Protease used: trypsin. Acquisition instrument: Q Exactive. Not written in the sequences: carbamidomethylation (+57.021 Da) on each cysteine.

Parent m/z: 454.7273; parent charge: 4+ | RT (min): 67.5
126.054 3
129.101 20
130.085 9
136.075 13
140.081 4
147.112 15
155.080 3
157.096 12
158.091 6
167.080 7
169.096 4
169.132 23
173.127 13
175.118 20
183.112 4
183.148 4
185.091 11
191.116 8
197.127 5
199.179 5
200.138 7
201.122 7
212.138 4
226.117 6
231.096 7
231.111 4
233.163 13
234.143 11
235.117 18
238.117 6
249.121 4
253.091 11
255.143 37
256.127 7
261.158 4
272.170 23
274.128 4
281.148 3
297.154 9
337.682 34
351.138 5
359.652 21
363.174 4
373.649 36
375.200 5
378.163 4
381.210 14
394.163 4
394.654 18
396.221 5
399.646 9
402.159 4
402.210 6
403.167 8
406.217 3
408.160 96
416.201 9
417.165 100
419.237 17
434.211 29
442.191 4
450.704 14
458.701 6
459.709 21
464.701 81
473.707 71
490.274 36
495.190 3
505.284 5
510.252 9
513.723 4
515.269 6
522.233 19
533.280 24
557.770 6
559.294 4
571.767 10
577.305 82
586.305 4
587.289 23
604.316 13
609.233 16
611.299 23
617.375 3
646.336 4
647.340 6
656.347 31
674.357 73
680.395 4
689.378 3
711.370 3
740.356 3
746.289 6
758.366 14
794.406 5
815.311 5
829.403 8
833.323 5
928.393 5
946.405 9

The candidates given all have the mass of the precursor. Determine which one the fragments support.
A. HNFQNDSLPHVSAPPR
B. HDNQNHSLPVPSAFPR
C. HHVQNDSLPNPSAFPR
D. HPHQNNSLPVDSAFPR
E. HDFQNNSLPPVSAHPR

The answer is B. b and y ions matched: 3 for A, 18 for B, 8 for C, 6 for D and 4 for E.

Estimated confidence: almost certain
Explained peaks: PS-CO internal = 157.10 | y1-NH3 = 158.09 | PS-H2O internal = 167.08 | PV-CO internal = 169.13 | SL-CO internal = 173.13 | y1 = 175.12 | SL-H2O internal = 183.11 | PS internal = 185.09 | PV internal = 197.13 | SL internal = 201.12 | PSA-H2O internal = 238.12 | b2 = 253.09 | y2-NH3 = 255.14 | PSA internal = 256.13 | y2 = 272.17 | y6^2 = 337.68 | b6^2 = 373.65 | y3-NH3 = 402.21 | b7-H2O^2 = 408.16 | b7^2 = 417.17 | y3 = 419.24 | b8-H2O^2 = 464.70 | b8^2 = 473.71 | y4 = 490.27 | b4 = 495.19 | b9-NH3^2 = 513.72 | b9^2 = 522.23 | y5-H2O = 559.29 | b10^2 = 571.77 | y5 = 577.31 | b5 = 609.23 | y6-H2O = 656.35 | y6 = 674.36 | b6 = 746.29 | b7-H2O = 815.31 | b7 = 833.32 | b8-H2O = 928.39 | b8 = 946.41
Probably mixed in: HPGAAVAFTEFSK (3+), giving y1 = 147.11 | y2 = 234.14 | b2 = 235.12 | b4 = 363.17 | y3 = 381.21 | b5 = 434.21 | y4 = 510.25 | b6 = 533.28 | b7 = 604.32 | y5 = 611.30 | y6 = 758.37 | y7 = 829.40